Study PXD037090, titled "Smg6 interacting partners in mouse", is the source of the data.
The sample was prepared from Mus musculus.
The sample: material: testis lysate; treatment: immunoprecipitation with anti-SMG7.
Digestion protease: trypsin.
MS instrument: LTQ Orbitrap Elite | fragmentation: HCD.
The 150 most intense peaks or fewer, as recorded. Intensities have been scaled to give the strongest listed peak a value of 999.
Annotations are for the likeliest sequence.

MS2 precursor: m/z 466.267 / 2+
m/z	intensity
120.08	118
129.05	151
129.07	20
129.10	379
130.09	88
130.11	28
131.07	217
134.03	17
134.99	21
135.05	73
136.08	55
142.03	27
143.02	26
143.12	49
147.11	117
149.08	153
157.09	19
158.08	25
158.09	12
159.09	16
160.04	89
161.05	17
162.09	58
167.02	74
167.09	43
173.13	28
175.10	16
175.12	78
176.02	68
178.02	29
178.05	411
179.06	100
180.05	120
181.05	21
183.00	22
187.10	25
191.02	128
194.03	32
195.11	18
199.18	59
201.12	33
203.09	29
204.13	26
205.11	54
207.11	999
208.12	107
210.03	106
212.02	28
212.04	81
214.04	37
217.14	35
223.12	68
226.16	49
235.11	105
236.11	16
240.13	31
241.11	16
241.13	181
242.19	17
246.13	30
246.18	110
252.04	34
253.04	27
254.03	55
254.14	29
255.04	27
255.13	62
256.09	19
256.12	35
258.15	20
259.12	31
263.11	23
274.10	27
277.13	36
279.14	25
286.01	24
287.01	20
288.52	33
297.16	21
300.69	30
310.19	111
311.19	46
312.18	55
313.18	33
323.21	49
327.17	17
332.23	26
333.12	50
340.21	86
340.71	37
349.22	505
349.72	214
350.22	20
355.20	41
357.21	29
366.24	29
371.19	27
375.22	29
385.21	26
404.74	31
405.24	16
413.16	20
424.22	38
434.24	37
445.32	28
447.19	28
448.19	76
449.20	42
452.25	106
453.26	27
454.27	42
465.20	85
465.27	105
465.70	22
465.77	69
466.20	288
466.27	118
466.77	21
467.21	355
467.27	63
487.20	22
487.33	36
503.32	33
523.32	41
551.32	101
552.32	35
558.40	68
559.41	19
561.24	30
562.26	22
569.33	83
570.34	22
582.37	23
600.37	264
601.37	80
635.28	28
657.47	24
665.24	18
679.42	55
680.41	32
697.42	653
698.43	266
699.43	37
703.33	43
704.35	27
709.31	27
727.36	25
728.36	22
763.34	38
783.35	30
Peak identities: 147.11 is y1, 246.18 is y2, 375.22 is y3, 503.32 is y4, 600.37 is y5, 300.69 is y5++, 697.42 is y6, 349.22 is y6++, 235.11 is b2, 129.10 is y1-H2O, 130.09 is y1-NH3, 357.21 is y3-H2O, 582.37 is y5-H2O, 679.42 is y6-H2O, 340.21 is y6-H2O++, 207.11 is a2, 466.27 is precursor++, 323.21 is internal-PPK, 355.20 is internal-PKE, 452.25 is internal-PPKE, 551.32 is internal-PPKEV, 120.08 is imm F, 130.11 is y1-H2O iso1, 208.12 is a2 iso1, 236.11 is b2 iso1, 340.71 is y6-H2O++ iso1, 349.72 is y6++ iso1, 350.22 is y6++ iso2, 453.26 is internal-PPKE iso1, 466.77 is precursor++ iso1, 552.32 is internal-PPKEV iso1, 601.37 is y5 iso1, 698.43 is y6 iso1, 699.43 is y6 iso2
First choice: SFPPKEVK [0.99]
PTMs: none; Elemental formula: C44H70N10O12; Calculated mass: 930.5175 Da; Bond coverage: 6 of 7; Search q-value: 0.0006; Taxon: Mus musculus; Precursor neutral mass: 930.519 Da; Order not shown by the fragments: S1-F2